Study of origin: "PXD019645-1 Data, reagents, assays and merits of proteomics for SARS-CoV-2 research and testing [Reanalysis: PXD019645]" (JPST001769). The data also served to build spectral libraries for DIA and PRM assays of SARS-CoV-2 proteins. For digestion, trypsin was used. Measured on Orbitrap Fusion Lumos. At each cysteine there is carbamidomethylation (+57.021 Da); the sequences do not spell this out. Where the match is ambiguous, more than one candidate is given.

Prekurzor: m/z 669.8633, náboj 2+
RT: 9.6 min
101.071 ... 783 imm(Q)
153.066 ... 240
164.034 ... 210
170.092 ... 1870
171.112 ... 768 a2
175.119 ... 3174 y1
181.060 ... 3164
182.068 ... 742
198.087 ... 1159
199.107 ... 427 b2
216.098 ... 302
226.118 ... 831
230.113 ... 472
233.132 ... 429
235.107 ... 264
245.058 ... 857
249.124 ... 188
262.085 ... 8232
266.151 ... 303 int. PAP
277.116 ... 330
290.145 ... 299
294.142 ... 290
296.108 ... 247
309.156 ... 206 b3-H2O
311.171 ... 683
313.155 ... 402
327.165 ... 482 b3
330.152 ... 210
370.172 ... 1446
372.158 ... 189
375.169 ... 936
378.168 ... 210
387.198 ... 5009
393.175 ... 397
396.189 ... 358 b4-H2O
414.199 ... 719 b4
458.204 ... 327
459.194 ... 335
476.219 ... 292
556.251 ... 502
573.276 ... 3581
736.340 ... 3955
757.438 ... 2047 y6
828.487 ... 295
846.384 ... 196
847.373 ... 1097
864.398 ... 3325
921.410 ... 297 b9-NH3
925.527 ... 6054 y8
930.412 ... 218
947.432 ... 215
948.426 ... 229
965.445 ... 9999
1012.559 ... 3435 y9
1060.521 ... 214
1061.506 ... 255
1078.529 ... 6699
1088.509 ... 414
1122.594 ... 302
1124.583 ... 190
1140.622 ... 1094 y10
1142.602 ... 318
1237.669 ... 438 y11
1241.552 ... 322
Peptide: TPQSPAPCVLLR [near certain]
Molecular formula: C58H99N17O17S | Mass error: -0.4 ppm | Matched intensity: 25%